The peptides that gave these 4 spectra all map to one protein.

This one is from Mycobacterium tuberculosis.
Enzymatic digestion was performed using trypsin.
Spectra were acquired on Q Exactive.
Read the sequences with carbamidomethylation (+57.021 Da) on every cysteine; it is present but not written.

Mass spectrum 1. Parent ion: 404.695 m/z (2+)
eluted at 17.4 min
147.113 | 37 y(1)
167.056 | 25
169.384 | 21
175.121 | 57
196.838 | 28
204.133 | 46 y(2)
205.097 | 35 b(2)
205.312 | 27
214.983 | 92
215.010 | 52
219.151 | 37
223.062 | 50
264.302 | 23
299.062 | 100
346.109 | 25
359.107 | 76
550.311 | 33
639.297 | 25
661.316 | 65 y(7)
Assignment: FGEDGVGK (98%)

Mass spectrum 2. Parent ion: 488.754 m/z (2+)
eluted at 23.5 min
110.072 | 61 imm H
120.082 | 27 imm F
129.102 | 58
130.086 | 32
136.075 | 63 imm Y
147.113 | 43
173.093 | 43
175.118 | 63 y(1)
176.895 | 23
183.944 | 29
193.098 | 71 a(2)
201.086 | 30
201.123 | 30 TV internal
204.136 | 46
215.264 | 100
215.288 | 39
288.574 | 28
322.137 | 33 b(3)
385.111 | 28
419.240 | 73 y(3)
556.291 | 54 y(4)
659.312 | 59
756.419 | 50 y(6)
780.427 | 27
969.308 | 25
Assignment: GYTVHPFR (99%)

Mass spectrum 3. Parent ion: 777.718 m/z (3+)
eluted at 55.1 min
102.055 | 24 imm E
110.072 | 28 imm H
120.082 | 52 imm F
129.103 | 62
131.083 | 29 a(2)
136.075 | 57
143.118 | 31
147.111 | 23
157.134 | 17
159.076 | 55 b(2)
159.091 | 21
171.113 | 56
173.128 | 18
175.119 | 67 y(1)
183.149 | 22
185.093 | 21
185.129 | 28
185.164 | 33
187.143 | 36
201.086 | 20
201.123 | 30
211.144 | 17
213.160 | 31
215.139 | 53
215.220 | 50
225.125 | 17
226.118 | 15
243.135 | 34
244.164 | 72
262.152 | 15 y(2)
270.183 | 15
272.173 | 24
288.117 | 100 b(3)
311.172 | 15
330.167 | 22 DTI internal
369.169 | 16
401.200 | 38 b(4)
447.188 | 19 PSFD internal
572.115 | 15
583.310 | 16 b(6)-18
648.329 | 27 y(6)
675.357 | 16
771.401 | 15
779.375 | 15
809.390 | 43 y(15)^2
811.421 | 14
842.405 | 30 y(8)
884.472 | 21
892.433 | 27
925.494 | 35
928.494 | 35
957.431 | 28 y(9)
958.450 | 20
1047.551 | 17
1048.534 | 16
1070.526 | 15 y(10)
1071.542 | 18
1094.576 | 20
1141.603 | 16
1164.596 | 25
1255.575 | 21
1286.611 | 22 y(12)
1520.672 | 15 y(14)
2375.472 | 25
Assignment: SAELVTLPSFDTIDGHGETVSR (99%)

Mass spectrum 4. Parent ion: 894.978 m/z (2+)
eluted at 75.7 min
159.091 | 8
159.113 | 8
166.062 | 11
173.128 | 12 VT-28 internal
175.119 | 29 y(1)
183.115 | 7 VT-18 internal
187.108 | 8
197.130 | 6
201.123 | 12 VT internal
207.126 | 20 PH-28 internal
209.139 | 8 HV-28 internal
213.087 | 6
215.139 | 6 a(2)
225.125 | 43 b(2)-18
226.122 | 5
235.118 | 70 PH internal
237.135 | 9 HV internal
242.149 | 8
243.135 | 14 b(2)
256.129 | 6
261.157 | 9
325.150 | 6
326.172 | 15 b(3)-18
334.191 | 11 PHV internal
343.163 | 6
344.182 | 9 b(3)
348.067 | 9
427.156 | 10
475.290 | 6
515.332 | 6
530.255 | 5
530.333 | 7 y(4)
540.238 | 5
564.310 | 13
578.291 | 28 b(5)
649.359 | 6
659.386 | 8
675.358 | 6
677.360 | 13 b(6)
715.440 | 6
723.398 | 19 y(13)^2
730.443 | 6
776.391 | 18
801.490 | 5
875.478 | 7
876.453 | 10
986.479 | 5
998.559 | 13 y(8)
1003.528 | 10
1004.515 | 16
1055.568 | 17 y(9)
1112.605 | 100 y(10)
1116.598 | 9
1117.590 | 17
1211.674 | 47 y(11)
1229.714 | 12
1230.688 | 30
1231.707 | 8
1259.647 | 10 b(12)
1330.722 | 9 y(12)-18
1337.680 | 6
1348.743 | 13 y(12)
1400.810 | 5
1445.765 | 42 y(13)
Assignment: (+42.01)-TVTPHVGGPLEELLER (99%)

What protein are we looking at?
Nitrate reductase alpha subunit (narG, P9WJQ3).

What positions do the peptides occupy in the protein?
TVTPHVGGPLEELLER (2-17), FGEDGVGK (403-410), SAELVTLPSFDTIDGHGETVSR (435-456), GYTVHPFR (913-920).

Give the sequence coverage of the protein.
54 of 1232 residues; coverage 4%.